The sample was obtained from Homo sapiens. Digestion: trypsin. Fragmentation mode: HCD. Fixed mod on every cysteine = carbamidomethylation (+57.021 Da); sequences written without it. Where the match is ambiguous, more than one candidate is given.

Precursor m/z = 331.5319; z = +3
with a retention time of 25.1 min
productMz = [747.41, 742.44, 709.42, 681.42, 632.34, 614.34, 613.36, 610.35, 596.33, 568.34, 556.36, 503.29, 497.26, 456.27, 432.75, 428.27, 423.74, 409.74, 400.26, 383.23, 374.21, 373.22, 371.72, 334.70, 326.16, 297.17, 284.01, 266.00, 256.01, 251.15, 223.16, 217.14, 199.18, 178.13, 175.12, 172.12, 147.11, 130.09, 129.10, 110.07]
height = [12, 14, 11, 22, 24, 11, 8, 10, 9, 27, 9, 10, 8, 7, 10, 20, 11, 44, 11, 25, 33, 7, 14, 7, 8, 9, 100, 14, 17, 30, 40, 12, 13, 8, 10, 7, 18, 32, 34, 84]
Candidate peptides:
#1 HLWRPGVK, very strong
Modifications: none | Formula: C47H73N15O9 | Mass error: +2.3 ppm | Explained intensity: 52% | Measured neutral mass: 991.574 Da | Order not fixed by the main ion series: P5-G6
Peak assignments: 110.07: imm. H, 223.16: a2, 129.10: y1-H2O, 374.21: b6^2+, 130.09: y1-NH3, 251.15: b2, 383.23: y4-NH3, 428.27: y7^2+, 147.11: y1, 371.72: y6^2+, 742.44: y6, 747.41: b6, 400.26: y4, 423.74: b7^2+, 556.36: y5, 297.17: b4^2+, 497.26: internal WRPG, 456.27: internal LWR